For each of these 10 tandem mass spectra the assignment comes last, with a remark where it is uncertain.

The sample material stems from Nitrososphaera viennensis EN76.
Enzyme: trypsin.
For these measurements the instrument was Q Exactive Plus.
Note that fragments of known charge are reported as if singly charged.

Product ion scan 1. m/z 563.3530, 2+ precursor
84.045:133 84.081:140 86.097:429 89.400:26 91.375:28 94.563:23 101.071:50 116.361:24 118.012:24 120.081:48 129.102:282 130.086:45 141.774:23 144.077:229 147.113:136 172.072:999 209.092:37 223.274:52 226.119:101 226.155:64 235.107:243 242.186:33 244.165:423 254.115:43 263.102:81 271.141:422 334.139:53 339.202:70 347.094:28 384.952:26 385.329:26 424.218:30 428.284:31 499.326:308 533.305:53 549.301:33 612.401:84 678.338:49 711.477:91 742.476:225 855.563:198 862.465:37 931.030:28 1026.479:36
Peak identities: nothing assigned
Call: no reliable match

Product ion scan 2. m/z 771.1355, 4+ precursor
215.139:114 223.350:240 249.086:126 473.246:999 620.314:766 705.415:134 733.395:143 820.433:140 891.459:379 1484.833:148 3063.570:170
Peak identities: y5 = 620.31; y6 +I = 733.40
Call: MASFVEGDYSRAVPVVSSFYRIVDMQK [60%]; else none of these [40%]

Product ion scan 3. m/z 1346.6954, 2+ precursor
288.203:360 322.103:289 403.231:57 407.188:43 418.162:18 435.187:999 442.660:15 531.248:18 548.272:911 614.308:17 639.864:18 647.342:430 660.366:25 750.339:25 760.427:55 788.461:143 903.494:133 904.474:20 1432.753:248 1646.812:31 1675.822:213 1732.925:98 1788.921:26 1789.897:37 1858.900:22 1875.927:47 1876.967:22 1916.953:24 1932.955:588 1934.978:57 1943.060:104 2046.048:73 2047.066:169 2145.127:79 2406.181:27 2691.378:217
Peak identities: nothing assigned
Call: unidentified

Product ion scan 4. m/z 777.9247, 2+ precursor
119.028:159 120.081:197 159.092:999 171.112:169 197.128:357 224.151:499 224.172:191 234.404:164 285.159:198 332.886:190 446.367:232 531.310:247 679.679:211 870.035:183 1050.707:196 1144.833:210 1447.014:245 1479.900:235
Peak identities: nothing assigned
Call: no reliable match

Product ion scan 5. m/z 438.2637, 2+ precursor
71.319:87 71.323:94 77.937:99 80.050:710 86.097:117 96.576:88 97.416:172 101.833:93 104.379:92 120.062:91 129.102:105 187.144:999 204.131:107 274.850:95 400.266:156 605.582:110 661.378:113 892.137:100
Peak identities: y2 +GK = 204.13; y7 = 661.38; y1-H2O = 129.10; a2 = 187.14; imm L/I = 86.10
Call: TITVIGSGK [50%]; else none of these [50%]

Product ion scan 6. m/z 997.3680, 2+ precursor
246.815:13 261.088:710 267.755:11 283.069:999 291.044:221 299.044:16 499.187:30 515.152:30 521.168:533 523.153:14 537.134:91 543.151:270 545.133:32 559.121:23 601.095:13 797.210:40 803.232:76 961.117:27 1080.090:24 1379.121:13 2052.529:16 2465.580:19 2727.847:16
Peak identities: nothing assigned
Call: no peptide assigned

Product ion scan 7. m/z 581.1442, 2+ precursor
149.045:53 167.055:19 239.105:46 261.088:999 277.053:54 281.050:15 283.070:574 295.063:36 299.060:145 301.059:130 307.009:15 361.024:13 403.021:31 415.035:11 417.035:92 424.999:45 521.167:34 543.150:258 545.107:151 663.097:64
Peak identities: nothing assigned
Call: unassigned

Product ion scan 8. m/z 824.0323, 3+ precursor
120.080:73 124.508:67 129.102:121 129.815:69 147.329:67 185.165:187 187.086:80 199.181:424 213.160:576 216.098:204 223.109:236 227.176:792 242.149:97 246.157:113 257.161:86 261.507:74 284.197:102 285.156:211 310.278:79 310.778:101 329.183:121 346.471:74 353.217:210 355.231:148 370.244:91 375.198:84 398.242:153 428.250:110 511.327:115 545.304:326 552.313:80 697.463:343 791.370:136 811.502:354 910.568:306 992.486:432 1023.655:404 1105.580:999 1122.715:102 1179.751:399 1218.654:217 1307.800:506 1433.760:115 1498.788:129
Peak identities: nothing assigned
Call: no peptide assigned

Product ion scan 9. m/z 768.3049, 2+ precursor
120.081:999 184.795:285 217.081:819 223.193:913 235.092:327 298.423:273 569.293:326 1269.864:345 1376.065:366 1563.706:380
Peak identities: y2 +TD = 235.09; b2 +SE = 217.08; imm F = 120.08
Call: SEEGFDMLGMFGTD [60%]; else none of these [40%]

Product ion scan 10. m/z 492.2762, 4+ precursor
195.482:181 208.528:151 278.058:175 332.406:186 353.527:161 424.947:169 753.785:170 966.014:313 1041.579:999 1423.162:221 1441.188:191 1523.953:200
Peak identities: y9 = 1041.58
Call: ERPDISVKPIRGNVETR [60%]; else none of these [40%]